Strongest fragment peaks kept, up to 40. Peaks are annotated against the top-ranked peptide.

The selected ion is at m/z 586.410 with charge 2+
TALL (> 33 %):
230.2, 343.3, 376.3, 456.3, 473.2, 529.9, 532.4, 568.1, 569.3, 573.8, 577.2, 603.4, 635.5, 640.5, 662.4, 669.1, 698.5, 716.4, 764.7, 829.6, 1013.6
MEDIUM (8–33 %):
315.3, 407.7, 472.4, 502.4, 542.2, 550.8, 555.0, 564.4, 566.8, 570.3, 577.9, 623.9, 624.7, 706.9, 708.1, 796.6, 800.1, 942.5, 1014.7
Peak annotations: 376.3 -> y1 +K[+229.1629], 532.4 -> y3 +GV, 603.4 -> y4 +A, 716.4 -> y5 +L, 829.6 -> y6 +I, 343.3 -> b1 +[+229.1629]-L, 456.3 -> b2 +I, 640.5 -> b4 +LA, 796.6 -> b6 +GV, 315.3 -> a1, 577.2 -> precursor-H2O++
Best match: [+229.1629]-LILAGVK[+229.1629] (confidence 0.95)
Modifications: a TMT 6/10/11-plex tag on the N-terminus and a TMT 6/10/11-plex tag on K7 | Calculated monoisotopic mass: 1170.8106 Da | Matched intensity: 40%

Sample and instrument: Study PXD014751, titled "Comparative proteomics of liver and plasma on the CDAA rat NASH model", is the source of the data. The sample analysed here came from Rattus norvegicus. Experimental condition: strain: Han Wistar (RjHan:WI); time: 12 weeks on diet; diet: CDAA and CSAA animals mixed in one TMT plex. The proteins were cleaved with trypsin. MS instrument: Orbitrap Fusion Lumos | fragmentation: CID. Fragments were measured at unit resolution, so match them within 0.5 m/z.